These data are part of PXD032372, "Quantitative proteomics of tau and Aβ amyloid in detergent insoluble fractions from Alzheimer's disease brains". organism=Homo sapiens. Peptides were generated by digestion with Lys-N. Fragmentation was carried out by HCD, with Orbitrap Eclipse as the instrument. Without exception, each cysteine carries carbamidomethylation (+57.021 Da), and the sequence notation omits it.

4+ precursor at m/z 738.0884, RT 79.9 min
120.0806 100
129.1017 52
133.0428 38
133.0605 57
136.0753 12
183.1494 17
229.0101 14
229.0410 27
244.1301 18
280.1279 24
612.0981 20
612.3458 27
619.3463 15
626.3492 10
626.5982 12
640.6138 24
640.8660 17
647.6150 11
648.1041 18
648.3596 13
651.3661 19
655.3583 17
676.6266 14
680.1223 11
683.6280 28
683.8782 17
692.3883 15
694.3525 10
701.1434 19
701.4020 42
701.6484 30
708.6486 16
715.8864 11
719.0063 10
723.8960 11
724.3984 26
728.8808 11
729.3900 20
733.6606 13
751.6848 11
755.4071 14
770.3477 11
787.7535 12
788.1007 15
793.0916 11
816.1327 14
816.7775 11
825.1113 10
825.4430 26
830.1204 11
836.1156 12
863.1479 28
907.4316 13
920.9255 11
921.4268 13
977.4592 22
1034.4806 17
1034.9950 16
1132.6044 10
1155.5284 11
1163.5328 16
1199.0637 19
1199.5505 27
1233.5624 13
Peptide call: KKFTQCNIEEYHDFLNSGGGACLFN 0.90
Molecular formula: C129H189N35O41S2
Monoisotopic mass: 2948.3222 Da
Error: +0.8 ppm
Cleavages seen: 10 of 24
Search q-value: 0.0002
Protein: Disintegrin and metalloproteinase domain-containing protein 22 (ADAM22, Q9P0K1)
Species: Homo sapiens
Observed mass: 2948.324 Da
Identified fragments: imm F 120.0806, b2^2 129.1017, imm C(cam) 133.0428, y1 133.0605, imm Y 136.0753, y2 280.1279, b17^3 719.0063, b7 907.4316, b14^2 920.9255, b14^2 13C 921.4268, b15^2 977.4592, b16^2 1034.4806, b20^2 1163.5328, b21^2 1199.0637